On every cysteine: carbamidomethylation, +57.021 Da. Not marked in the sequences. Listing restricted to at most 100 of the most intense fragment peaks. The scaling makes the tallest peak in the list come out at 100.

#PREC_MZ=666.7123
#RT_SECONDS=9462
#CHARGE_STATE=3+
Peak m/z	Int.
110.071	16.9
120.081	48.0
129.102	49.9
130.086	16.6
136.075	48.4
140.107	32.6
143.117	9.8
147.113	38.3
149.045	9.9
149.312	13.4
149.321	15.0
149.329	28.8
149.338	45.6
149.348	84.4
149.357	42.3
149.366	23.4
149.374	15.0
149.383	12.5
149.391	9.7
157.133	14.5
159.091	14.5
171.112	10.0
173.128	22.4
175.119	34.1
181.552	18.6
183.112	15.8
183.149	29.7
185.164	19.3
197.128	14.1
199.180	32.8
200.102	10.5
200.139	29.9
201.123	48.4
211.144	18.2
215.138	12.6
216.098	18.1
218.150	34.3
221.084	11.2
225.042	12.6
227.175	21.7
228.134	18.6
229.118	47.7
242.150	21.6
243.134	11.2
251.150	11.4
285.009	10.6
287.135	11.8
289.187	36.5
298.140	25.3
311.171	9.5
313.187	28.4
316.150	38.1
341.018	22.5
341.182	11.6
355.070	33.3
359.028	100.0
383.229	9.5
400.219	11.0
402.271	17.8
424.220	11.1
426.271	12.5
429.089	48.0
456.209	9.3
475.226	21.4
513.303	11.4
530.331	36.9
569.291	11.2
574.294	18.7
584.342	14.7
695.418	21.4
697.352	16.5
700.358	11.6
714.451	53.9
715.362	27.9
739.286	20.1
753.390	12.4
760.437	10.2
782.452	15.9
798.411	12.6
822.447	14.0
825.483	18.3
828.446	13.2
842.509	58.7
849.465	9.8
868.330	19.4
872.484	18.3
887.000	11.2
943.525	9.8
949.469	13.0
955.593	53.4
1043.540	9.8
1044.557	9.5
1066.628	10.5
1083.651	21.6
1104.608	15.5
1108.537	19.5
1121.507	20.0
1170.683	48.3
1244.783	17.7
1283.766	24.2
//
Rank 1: IDSLSAQLSQLQK[Propionyl]QLAAK
Assignment confidence: 0.90
Mods: propionylation on K13
Share of listed intensity explained: 37%
Backbone bonds with an ion: 13 of 17
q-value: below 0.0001
Organism: Homo sapiens
Residues whose order the peaks leave open: I1-D2, L4-Q7
Peak assignments:
y1-H2O: 129.10
y1-NH3: 130.09
y1: 147.11
y2-H2O: 200.14
a2: 201.12
y2: 218.15
b2: 229.12
int. SAQ: 287.14
y3: 289.19
b3-H2O: 298.14
int. AQL: 313.19
b3: 316.15
int. LSAQ: 400.22
y4: 402.27
int. LQK[Propionyl]: 426.27
y5-NH3: 513.30
y5: 530.33
b6-H2O: 569.29
b7-H2O: 697.35
y6: 714.45
b7: 715.36
y7-NH3: 825.48
b8: 828.45
y7: 842.51
y8: 955.59
b10: 1043.54
y9-NH3: 1066.63
y9: 1083.65
y10: 1170.68
y11: 1283.77

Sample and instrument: Species in the dataset: Escherichia coli and Homo sapiens. Sample conditions: strain: A549; material: cells; treatment: no fixation; dose: 1 mM labeling reagent; time: 30 min labeling; medium: Ham's F-12K with 10% FBS. Protein digestion was performed with trypsin. Instrument = Orbitrap Eclipse; fragmentation = HCD.